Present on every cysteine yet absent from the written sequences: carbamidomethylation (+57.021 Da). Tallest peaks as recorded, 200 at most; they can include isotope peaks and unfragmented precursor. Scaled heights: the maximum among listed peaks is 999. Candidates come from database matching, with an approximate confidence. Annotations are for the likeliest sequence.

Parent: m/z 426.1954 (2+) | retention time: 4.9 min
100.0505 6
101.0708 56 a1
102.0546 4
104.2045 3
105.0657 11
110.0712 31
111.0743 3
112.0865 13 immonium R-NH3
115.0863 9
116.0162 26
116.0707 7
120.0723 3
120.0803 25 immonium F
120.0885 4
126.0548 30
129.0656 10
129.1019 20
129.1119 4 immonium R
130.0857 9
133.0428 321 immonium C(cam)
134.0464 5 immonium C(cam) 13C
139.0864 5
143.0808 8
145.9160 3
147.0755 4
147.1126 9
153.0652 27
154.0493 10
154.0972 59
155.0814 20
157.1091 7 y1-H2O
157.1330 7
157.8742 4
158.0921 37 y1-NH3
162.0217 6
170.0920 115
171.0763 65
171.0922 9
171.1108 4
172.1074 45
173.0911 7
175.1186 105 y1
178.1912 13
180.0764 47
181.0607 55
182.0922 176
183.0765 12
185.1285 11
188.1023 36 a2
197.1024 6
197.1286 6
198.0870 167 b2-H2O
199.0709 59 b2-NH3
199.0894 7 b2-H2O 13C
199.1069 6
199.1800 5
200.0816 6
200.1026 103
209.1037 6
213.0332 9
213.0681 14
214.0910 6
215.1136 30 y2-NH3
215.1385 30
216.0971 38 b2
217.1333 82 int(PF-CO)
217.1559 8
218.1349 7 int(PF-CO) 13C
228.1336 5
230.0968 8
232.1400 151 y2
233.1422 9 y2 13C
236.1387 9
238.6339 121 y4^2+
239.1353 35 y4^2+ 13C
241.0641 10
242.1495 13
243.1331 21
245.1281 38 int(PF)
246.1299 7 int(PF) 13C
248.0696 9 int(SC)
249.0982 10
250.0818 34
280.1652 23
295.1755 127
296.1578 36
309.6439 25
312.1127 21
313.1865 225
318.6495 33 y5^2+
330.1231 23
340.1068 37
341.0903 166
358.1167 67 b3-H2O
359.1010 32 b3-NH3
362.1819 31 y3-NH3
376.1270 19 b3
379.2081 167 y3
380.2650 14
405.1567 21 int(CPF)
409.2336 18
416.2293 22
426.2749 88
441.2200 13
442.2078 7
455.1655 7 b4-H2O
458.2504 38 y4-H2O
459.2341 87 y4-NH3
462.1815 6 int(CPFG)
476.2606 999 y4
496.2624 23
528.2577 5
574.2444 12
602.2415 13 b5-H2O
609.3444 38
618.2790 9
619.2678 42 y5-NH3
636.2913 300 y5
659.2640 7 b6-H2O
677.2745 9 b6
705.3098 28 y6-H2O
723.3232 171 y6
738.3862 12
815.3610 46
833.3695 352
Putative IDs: {"QSCPFGR": 0.99}
Modified residues: only the fixed ones
Formula: C35H54N12O11S
Calculated mass: 850.3756 Da
Share of listed intensity explained: 57%
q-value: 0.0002
Measured neutral mass: 850.376 Da
Order not fixed by the main ion series: none

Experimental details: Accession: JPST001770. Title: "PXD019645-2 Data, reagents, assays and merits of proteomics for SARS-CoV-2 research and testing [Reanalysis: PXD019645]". Cleaved with trypsin. Analysis was carried out on Orbitrap Fusion Lumos.